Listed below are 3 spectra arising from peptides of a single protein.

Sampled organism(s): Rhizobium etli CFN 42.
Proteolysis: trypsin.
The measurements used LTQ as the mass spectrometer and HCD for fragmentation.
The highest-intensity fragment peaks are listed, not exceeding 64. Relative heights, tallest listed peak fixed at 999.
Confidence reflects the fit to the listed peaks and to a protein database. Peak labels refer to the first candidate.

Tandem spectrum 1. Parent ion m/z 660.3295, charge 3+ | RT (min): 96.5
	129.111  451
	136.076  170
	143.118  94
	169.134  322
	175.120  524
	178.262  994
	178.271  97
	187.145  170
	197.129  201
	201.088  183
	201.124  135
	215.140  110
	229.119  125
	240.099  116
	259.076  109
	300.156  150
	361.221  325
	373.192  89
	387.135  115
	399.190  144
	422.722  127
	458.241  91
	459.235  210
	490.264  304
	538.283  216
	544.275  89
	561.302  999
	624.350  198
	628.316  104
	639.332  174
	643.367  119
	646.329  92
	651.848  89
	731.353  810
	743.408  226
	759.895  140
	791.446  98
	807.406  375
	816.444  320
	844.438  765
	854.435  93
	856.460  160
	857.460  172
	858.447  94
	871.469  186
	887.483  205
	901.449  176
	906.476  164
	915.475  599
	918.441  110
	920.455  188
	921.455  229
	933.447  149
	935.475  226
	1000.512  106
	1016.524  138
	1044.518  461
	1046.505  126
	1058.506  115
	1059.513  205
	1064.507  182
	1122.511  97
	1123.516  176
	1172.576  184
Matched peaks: 175.120 -> y1; 361.221 -> y3; 490.264 -> y4; 561.302 -> y5; 807.406 -> y7; 1064.507 -> y9; 731.353 -> b7; 844.438 -> b8; 422.722 -> b8++; 915.475 -> b9; 458.241 -> b9++; 1044.518 -> b10; 1172.576 -> b11; 544.275 -> y5-NH3; 743.408 -> y7-CH4SO; 871.469 -> y8-CH4SO; 918.441 -> y8-NH3; 459.235 -> y8-H2O++; 1000.512 -> y9-CH4SO; 1046.505 -> y9-H2O; 300.156 -> b5-H2O++; 816.444 -> a8; 887.483 -> a9; 1016.524 -> a10; 201.088 -> int. AE; 201.124 -> int. IS
Best candidate: RISEMGGLAEQM(ox)VAESVR
Confidence: confident

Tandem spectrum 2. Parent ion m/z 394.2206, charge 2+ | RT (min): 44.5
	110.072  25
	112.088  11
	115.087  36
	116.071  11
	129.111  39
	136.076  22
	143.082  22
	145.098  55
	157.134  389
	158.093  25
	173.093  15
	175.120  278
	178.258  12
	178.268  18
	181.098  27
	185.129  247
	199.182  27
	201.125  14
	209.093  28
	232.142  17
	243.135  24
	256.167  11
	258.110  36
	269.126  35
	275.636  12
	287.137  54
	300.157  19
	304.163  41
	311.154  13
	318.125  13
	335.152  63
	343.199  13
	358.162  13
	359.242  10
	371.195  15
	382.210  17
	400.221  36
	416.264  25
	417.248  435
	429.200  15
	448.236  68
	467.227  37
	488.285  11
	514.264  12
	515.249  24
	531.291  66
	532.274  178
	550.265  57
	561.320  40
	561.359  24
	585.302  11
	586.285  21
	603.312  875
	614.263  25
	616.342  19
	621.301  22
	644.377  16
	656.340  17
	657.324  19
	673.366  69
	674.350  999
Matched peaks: 175.120 -> y1; 304.163 -> y2; 417.248 -> y3; 532.274 -> y4; 603.312 -> y5; 674.350 -> y6; 185.129 -> b2; 256.167 -> b3; 371.195 -> b4; 158.093 -> y1-NH3; 287.137 -> y2-NH3; 400.221 -> y3-NH3; 514.264 -> y4-H2O; 515.249 -> y4-NH3; 585.302 -> y5-H2O; 586.285 -> y5-NH3; 656.340 -> y6-H2O; 657.324 -> y6-NH3; 157.134 -> a2; 343.199 -> a4; 115.087 -> int. AA-CO; 143.082 -> int. AA; 243.135 -> int. LE; 258.110 -> int. AAD; 300.157 -> int. ADL; 358.162 -> int. DLE; 429.200 -> int. ADLE; 112.088 -> imm. R-NH3
Best candidate: IAADLER
Confidence: confident

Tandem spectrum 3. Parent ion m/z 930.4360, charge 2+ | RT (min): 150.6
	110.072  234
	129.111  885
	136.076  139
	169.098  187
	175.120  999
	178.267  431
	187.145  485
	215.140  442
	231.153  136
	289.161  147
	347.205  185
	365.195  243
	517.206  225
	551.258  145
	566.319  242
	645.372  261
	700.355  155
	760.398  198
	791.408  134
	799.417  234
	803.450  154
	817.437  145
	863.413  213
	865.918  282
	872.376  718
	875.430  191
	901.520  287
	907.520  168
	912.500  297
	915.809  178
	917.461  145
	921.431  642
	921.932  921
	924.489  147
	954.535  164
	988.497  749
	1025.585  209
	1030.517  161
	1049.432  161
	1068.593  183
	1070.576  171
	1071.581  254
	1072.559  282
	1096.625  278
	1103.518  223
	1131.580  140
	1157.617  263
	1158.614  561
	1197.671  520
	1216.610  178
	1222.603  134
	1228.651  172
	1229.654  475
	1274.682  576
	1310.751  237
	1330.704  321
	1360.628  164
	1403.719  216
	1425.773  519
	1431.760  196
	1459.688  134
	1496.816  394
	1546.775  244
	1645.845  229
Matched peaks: 175.120 -> y1; 917.461 -> y7; 988.497 -> y8; 1103.518 -> y9; 1216.610 -> y10; 1459.688 -> y12; 865.918 -> y14++; 872.376 -> b7; 921.431 -> precursor-H2O++; 921.932 -> precursor-NH3++; 136.076 -> imm. Y
Best candidate: ERDNEIDAMYTSLFR
Confidence: confident

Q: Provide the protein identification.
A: Phosphate-specific transport system accessory protein PhoU (phoU, Q2KCV4).

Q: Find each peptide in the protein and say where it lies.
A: RISEMGGLAEQMVAESVR (20-37), IAADLER (91-97), ERDNEIDAMYTSLFR (156-170).

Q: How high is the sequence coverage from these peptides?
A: Out of 237 residues, 40; that is 17%.